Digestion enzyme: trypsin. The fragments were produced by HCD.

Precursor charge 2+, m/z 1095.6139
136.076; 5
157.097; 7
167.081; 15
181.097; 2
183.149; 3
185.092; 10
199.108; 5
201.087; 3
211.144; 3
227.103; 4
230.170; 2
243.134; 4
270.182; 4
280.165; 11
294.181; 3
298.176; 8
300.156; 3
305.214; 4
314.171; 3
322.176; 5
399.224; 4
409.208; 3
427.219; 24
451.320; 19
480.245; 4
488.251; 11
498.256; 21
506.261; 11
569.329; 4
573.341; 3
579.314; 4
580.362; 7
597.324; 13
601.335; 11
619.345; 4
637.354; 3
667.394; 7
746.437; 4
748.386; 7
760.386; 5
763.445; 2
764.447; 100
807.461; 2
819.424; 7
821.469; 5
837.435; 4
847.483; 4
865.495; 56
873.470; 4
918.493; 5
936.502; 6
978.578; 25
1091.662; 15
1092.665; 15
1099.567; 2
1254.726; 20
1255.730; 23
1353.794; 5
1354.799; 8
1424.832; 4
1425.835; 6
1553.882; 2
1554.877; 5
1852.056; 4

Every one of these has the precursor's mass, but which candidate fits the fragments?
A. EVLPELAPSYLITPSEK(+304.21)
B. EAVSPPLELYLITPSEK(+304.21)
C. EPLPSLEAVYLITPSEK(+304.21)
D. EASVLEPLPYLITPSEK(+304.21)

Chosen: C (EPLPSLEAVYLITPSEK(+304.21)). The matched b and y ions number 10 for A, 12 for B, 16 for C and 11 for D.

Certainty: very likely
Close rivals: EPLSPLEAVYLITPSEK(+304.21) (long shot)
Explained peaks for the leading candidate:
imm(Y) 136.076
internal PS-CO 157.097
internal PS-H2O 167.081
internal PL-CO 183.149
internal PS 185.092
a2 199.108
internal EA 201.087
internal PL 211.144
b2 227.103
internal LE 243.134
internal LPS-H2O 280.165
internal LPS 298.176
internal EAV 300.156
intact tag 305.214
internal LEA 314.171
b3-H2O 322.176
internal ITPS 399.224
internal PSLE 427.219
y1 451.320
internal PSLEA 498.256
b5-H2O 506.261
y2 580.362
internal PSLEAV 597.324
b6-H2O 619.345
b6 637.354
y3 667.394
y4-H2O 746.437
b7-H2O 748.386
y4 764.447
b8-H2O 819.424
b8 837.435
y5-H2O 847.483
y5 865.495
b9-H2O 918.493
b9 936.502
y6 978.578
y7 1091.662
y7 M+1 1092.665
b10 1099.567
y8 1254.726
y8 M+1 1255.730
y9 1353.794
y9 M+1 1354.799
y10 1424.832
y10 M+1 1425.835
y11 1553.882